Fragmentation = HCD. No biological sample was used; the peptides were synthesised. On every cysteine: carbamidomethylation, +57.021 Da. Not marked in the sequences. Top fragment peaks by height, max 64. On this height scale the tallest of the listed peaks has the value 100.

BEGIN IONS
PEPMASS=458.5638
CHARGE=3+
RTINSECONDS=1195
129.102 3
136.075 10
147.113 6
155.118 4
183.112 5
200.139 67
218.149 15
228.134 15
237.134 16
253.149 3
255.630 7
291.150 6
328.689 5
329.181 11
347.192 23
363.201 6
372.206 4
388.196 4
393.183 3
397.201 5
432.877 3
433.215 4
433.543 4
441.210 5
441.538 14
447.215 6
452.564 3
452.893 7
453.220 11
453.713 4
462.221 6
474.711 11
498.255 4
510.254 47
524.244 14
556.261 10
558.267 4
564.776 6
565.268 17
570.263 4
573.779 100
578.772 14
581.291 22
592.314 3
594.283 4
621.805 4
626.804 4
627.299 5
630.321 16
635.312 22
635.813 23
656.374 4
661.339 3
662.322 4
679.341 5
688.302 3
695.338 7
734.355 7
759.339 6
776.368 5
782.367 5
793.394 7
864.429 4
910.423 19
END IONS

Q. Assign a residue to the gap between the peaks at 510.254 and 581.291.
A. The gap amounts to 71.037; the matching residue is alanine (A) at residue mass 71.037.

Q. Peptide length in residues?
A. 13 residues long.

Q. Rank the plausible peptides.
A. NIVHGASNAYEAK
Estimated confidence: confident

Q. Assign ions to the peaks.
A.
573.779 y11²⁺
200.139 a2
510.254 y4
347.192 y3
581.291 y5
910.423 y9
565.268 y11-NH3²⁺
630.321 y12²⁺
237.134 VH internal
218.149 y2
228.134 b2
578.772 b11²⁺
524.244 y10²⁺
329.181 y3-H2O
136.075 Imm-Y
793.394 b8
255.630 y4²⁺
695.338 y6
452.893 precursor-NH3³⁺
291.150 y5²⁺
564.776 y11-H2O²⁺
147.113 y1
782.367 y7
776.368 b8-NH3
397.201 b8²⁺
570.263 b11-NH3²⁺
864.429 b9
662.322 b7-NH3
388.196 b8-H2O²⁺
621.805 y12-NH3²⁺
661.339 b7-H2O
452.564 precursor-H2O³⁺
592.314 b6
129.102 y1-H2O

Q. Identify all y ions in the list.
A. y1, y2, y3, y4, y5, y6, y7, y9, y10, y11 and y12.

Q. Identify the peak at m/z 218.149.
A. The peak at m/z 218.149 is the ion y2, which here means the last 2 residues (AK), charge 1+.